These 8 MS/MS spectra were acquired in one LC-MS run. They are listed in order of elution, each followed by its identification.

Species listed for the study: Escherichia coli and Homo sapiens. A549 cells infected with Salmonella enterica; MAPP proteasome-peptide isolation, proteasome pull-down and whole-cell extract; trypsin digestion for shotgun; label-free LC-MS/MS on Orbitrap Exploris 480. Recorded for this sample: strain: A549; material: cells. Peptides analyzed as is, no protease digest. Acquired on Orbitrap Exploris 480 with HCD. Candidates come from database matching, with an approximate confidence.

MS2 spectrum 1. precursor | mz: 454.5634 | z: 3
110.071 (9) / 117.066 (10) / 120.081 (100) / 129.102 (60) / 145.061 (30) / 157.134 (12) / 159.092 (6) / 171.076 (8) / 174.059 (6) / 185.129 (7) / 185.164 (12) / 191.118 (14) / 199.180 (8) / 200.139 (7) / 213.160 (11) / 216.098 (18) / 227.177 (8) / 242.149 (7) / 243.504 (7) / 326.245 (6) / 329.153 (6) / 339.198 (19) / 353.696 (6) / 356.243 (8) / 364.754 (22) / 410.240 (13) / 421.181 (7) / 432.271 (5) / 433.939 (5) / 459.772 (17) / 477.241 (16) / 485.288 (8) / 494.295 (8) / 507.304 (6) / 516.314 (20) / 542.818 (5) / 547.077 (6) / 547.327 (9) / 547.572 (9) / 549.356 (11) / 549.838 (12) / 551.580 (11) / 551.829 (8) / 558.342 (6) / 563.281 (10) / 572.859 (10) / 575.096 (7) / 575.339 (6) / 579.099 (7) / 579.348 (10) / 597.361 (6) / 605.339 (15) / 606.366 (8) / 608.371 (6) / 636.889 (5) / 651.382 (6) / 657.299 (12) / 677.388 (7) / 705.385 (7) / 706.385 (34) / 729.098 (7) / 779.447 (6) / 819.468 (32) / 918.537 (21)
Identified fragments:
* 657.299 = y6
* 329.153 = y6(2+)
* 432.271 = b3 +RFK
* 705.385 = b5 +SW
* 563.281 = b9(2+)
* 677.388 = a5
* 110.071 = immonium H
* 120.081 = immonium F
* 159.092 = immonium W
Top hit: RFKSWPEGHFA, very likely, 90%

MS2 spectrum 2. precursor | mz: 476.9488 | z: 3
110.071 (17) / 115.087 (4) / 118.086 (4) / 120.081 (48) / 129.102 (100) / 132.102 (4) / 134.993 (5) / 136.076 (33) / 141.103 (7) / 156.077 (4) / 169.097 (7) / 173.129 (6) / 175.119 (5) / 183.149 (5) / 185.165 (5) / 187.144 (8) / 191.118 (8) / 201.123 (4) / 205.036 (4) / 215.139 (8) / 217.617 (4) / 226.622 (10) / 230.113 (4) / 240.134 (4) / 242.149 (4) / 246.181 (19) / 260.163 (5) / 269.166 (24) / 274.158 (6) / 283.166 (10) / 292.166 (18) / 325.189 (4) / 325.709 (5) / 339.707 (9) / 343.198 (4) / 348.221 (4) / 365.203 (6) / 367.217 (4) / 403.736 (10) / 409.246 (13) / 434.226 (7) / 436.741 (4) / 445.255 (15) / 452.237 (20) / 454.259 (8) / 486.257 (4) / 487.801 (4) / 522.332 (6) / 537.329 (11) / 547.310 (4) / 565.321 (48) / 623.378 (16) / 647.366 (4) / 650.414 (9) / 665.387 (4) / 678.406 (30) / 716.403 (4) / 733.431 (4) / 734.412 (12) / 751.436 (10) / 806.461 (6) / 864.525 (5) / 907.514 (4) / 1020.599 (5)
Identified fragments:
* 118.086 = y1 +V
* 246.181 = y2 +K
* 409.246 = y3 +Y
* 522.332 = y4 +L
* 623.378 = y5 +T
* 751.436 = y6 +Q
* 864.525 = y7 +L
* 365.203 = b3 +ARH
* 452.237 = b4 +S
* 226.622 = b4(2+)
* 565.321 = b5 +L
* 283.166 = b5(2+)
* 678.406 = b6 +L
* 339.707 = b6(2+)
* 806.461 = b7 +Q
* 403.736 = b7(2+)
* 907.514 = b8 +T
* 454.259 = b8(2+)
* 1020.599 = b9 +L
* 733.431 = y6-H2O
* 734.412 = y6-NH3
* 367.217 = y6-H2O(2+)
* 434.226 = b4-H2O
* 217.617 = b4-H2O(2+)
* 547.310 = b5-H2O
* 274.158 = b5-H2O(2+)
* 445.255 = b8-H2O(2+)
* 537.329 = a5
* 650.414 = a6
* 173.129 = int. SL-CO
* 187.144 = int. TL-CO
* 201.123 = int. SL
* 215.139 = int. TL
* 230.113 = int. QT
* 242.149 = int. LQ
* 292.166 = int. YK
* 325.189 = int. LQT-H2O
* 343.198 = int. LQT
* 110.071 = immonium H
* 136.076 = immonium Y
Top hit: ARHSLLQTLYKV, near certain, 99%

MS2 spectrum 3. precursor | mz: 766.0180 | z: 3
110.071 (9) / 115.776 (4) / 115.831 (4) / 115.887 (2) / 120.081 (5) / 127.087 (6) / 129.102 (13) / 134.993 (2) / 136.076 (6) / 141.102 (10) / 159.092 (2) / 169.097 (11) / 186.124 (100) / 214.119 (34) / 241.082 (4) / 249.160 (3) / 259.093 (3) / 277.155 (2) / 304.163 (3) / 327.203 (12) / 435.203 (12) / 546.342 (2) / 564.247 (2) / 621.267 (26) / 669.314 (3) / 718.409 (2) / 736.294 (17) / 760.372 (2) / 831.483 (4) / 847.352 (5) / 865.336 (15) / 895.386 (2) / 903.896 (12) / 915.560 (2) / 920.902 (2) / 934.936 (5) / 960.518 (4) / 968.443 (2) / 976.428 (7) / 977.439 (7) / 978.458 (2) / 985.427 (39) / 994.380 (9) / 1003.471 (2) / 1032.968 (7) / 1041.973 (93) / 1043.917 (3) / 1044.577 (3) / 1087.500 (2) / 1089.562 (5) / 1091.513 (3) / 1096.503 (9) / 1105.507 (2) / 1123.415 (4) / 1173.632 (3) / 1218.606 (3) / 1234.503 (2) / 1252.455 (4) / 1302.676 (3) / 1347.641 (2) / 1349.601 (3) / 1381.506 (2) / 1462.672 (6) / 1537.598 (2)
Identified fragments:
* 304.163 = y2 +RE
* 435.203 = y3 +M
* 564.247 = y4 +E
* 621.267 = y5 +G
* 736.294 = y6 +D
* 865.336 = y7 +E
* 994.380 = y8 +E
* 1123.415 = y9 +E
* 1252.455 = y10 +E
* 1381.506 = y11 +E
* 1537.598 = y13 +GV
* 847.352 = y14(2+) +R
* 903.896 = y15(2+) +I
* 985.427 = y16(2+) +Y
* 1041.973 = y17(2+) +L
* 1091.513 = y18(2+) +V
* 214.119 = b2 +NV
* 327.203 = b3 +L
* 1044.577 = b9
* 1173.632 = b10 +E
* 1302.676 = b11 +E
* 895.386 = y15-NH3(2+)
* 976.428 = y16-H2O(2+)
* 1032.968 = y17-H2O(2+)
* 186.124 = a2
* 241.082 = int. EE-H2O
* 249.160 = int. LY-CO
* 259.093 = int. EE
* 277.155 = int. LY
* 546.342 = int. LYIR
* 136.076 = immonium Y
Top hit: NVLYIRGVEEEEEDGEMRE, near certain, 99%

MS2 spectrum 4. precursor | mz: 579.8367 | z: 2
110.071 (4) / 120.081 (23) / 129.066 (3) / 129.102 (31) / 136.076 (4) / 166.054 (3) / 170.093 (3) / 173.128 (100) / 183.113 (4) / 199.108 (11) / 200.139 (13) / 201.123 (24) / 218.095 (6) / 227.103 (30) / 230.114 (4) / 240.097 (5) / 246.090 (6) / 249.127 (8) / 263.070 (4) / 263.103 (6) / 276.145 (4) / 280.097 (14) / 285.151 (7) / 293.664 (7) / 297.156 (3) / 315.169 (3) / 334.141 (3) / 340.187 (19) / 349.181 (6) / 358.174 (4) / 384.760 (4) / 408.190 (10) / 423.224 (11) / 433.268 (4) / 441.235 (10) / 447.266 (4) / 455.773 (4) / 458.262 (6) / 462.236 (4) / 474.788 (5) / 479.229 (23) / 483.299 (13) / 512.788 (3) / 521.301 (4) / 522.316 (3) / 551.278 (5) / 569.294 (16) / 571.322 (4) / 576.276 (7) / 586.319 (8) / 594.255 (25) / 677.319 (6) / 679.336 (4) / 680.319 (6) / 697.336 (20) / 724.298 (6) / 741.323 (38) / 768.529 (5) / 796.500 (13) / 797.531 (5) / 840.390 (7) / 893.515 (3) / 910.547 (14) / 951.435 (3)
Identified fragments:
* 249.127 = y2 +MV
* 462.236 = y4 +VN
* 522.316 = y9(2+)
* 796.500 = b7
* 910.547 = b8 +N
* 455.773 = b8(2+)
* 521.301 = b9(2+) +M
* 893.515 = b8-NH3
* 447.266 = b8-NH3(2+)
* 512.788 = b9-NH3(2+)
* 201.123 = a2
* 571.322 = p-NH3(2+)
Top hit: DLRKLAVNMV, very likely, 90%

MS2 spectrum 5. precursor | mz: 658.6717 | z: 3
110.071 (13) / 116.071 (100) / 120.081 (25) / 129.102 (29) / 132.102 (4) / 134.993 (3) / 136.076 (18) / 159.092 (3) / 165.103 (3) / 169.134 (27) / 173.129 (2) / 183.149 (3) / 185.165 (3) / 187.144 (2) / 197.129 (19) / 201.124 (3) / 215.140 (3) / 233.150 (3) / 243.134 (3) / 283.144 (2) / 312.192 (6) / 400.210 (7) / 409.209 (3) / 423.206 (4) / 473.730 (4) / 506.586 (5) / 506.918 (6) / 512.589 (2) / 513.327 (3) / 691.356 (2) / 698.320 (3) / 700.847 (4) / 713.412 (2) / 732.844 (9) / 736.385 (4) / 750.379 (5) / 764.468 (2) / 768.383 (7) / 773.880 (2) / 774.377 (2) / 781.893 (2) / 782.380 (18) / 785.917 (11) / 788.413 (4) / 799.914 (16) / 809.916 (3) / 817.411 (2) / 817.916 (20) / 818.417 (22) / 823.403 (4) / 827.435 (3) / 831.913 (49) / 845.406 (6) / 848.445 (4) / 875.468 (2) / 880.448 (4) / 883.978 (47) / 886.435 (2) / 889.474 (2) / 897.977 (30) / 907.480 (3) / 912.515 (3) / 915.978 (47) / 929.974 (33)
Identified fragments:
* 116.071 = y1 +P
* 215.140 = y2 +V
* 312.192 = y3 +P
* 400.210 = b3 +GWR
* 845.406 = b8
* 423.206 = b8(2+)
* 473.730 = b9(2+) +T
* 732.844 = b13(2+)
* 782.380 = b14(2+) +V
* 831.913 = b15(2+) +V
* 880.448 = b16(2+) +P
* 929.974 = b17(2+) +V
* 197.129 = y2-H2O
* 823.403 = b15-NH3(2+)
* 817.411 = a8
* 120.081 = immonium F
* 159.092 = immonium W
Top hit: GWRPGSGFTNTM[+15.9949]RVVPVP, very likely, 90%

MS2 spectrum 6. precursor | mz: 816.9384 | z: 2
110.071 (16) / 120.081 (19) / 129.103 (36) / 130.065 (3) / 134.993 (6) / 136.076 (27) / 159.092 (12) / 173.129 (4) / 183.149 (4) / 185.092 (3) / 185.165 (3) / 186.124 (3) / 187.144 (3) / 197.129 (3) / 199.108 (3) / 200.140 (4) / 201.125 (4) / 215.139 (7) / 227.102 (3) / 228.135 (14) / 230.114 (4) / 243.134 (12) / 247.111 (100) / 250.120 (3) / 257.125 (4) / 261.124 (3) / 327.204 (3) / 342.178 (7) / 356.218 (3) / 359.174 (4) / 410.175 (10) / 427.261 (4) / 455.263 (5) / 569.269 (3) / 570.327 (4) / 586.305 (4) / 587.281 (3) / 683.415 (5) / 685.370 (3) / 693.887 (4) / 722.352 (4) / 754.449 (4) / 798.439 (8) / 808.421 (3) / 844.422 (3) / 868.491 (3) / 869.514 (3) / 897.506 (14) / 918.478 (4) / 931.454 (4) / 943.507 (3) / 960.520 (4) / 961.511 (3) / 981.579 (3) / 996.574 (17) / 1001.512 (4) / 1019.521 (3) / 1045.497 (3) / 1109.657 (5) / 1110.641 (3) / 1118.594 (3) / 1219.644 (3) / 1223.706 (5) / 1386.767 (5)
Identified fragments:
* 247.111 = y2 +PM
* 410.175 = y3 +Y
* 243.134 = b2 +LE
* 356.218 = b3 +L
* 427.261 = b4 +A
* 683.415 = b6 +KQ
* 798.439 = b7 +D
* 897.506 = b8 +V
* 996.574 = b9 +V
* 1109.657 = b10 +L
* 1223.706 = b11 +N
* 1386.767 = b12 +Y
* 693.887 = b12(2+)
* 685.370 = b12-NH3(2+)
* 215.139 = a2
* 869.514 = a8
* 808.421 = p-NH3(2+)
* 200.140 = int. AK
* 228.135 = int. LN
* 261.124 = int. YP
* 327.204 = int. VLN
* 136.076 = immonium Y
Top hit: LELAKQDVVLNYPM, near certain, 99%

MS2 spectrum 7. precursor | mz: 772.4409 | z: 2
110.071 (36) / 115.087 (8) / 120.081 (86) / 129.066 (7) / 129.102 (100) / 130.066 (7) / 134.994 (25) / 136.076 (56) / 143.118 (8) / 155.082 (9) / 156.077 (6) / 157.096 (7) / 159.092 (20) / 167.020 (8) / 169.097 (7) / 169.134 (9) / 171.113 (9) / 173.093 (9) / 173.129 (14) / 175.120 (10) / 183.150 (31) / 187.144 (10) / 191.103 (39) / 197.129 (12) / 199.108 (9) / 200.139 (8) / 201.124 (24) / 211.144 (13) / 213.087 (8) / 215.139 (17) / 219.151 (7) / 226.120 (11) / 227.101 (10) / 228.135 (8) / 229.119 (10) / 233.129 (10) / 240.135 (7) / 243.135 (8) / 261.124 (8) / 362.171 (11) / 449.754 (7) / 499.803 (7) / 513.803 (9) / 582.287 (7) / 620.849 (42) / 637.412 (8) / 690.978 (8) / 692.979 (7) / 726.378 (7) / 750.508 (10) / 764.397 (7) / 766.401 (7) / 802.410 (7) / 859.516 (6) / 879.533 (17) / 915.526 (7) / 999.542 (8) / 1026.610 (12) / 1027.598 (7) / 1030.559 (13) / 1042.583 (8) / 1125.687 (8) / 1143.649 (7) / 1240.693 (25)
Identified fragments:
* 191.103 = y2 +TA
* 211.144 = b2 +PI
* 637.412 = b6
* 879.533 = b8 +LE
* 1026.610 = b9 +F
* 513.803 = b9(2+)
* 1240.693 = b11 +VD
* 620.849 = b11(2+)
* 173.093 = y2-H2O
* 183.150 = a2
* 362.171 = int. FVD
* 120.081 = immonium F
Top hit: PIKQGLLEFVDITA, near certain, 99%

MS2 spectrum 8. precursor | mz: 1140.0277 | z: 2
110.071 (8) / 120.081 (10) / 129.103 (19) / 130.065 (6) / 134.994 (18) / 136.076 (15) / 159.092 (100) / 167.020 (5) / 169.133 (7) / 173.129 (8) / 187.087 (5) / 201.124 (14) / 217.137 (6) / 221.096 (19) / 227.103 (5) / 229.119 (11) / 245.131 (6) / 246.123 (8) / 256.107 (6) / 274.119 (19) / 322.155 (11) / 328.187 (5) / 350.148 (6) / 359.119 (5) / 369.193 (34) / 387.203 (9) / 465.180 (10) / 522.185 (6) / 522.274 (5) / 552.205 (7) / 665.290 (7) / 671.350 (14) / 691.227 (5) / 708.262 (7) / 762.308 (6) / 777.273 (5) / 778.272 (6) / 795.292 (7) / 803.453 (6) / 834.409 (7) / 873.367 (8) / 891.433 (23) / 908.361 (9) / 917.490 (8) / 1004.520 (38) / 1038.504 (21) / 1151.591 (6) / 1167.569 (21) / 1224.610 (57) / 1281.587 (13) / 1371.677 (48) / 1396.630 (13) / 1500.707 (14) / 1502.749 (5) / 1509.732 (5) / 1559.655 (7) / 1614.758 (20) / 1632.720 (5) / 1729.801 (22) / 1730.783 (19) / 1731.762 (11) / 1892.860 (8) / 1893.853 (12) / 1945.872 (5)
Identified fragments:
* 221.096 = y2 +MA
* 803.453 = y7
* 917.490 = y8 +N
* 1004.520 = y9 +S
* 1167.569 = y10 +Y
* 1224.610 = y11 +G
* 1371.677 = y12 +F
* 1500.707 = y13 +E
* 1614.758 = y14 +N
* 1729.801 = y15 +D
* 1892.860 = y16 +Y
* 201.124 = b2 +IS
* 387.203 = b3 +W
* 665.290 = b5 +YD
* 908.361 = b7 +NE
* 1632.720 = b13
* 1731.762 = b14 +V
* 1945.872 = b16 +VD
* 369.193 = b3-H2O
* 762.308 = b6-NH3
* 173.129 = a2
* 217.137 = int. LM-CO
* 229.119 = int. DL
* 245.131 = int. LM
* 246.123 = int. SW-CO
* 256.107 = int. SW-H2O
* 274.119 = int. SW
* 322.155 = int. WY-CO
* 328.187 = int. VDL
* 350.148 = int. WY
* 359.119 = int. DNE
* 465.180 = int. WYD
* 522.185 = int. YDNE
* 120.081 = immonium F
* 136.076 = immonium Y
* 159.092 = immonium W
* 1893.853 = y16 13C
Top hit: ISWYDNEFGYSNRVVDLMA, near certain, 99%